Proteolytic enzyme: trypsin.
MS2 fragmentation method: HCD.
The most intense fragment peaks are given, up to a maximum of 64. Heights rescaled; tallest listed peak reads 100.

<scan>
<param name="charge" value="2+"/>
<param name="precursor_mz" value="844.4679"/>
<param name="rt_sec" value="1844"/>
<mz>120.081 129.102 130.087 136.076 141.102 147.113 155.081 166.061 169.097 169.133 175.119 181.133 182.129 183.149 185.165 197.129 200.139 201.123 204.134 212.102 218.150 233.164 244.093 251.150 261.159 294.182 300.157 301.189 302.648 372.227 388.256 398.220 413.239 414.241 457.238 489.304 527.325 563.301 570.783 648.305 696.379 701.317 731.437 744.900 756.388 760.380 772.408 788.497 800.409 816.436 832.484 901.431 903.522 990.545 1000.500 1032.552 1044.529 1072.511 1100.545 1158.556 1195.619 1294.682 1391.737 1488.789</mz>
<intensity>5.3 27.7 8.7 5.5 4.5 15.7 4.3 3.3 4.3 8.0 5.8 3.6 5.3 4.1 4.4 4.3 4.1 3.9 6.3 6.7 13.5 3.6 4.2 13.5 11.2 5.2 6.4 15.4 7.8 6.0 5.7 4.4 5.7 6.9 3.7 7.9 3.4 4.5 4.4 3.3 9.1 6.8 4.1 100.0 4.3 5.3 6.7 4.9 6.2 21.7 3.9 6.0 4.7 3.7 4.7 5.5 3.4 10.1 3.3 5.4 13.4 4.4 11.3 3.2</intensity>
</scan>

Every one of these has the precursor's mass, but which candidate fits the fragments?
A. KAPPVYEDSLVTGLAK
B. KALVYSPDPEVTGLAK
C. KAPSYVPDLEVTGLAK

A, namely KAPPVYEDSLVTGLAK. Matched b and y ions: 15 for A, 8 for B and 10 for C.

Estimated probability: 99%
Fragment ions:
y14++ 744.900
y1-H2O 129.102
y1 147.113
y2 218.150
y11 1195.619
y13 1391.737
y13++ 696.379
y1-NH3 130.087
int. PV-CO 169.133
y5 489.304
int. PPVYED 701.317
y4 388.256
immonium Y 136.076
y10 1032.552
b2-H2O 182.129
int. PPV 294.182
y8 788.497
y9 903.522
int. AP-CO 141.102
y12 1294.682
int. PV 197.129
int. AP 169.097
b2 200.139
y2-NH3 201.123
b10 1100.545
y14 1488.789